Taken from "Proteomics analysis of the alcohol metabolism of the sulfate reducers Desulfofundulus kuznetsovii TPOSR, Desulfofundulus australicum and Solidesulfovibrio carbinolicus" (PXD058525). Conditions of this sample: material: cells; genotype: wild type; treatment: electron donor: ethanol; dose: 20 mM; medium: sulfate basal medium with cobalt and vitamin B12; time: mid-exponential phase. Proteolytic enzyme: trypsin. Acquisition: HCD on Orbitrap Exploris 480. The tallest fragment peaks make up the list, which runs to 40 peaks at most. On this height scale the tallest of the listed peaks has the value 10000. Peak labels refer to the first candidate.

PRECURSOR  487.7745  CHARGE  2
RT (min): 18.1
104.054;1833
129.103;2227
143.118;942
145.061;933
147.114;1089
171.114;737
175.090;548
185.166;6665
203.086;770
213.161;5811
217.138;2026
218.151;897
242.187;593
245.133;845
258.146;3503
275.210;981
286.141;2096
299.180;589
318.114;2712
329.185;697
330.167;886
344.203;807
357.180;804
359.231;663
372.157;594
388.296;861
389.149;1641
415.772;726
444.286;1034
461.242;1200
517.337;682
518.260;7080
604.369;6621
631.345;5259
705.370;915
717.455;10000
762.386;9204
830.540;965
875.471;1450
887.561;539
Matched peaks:
y1 +K	147.11
y2 +A	218.15
y5 +GGE	461.24
y6 +G	518.26
y7 +I	631.35
y8 +M	762.39
y9 +L	875.47
b2 +VL	213.16
b3 +M	344.20
y1-H2O	129.10
y3-H2O	329.19
y3-NH3	330.17
a2	185.17
int(IG-CO)	143.12
int(IG)	171.11
int(LM-CO)	217.14
int(LM)	245.13
immonium M	104.05
Peptide call: VLMIGGGEAK
Reliability: 99%
Elemental formula: C42H75N11O13S
Monoisotopic mass: 973.5267 Da
Mass error: +8.0 ppm
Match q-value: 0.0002
Neutral mass: 973.534 Da
Residues whose order the peaks leave open: G6-E8
Looks chimeric with: SGILSELKK (2+), giving b2 145.06, b3 258.15, y2 275.21, y3 388.30, y4 517.34, y5 604.37, y6 717.46, y7 830.54, y8 887.56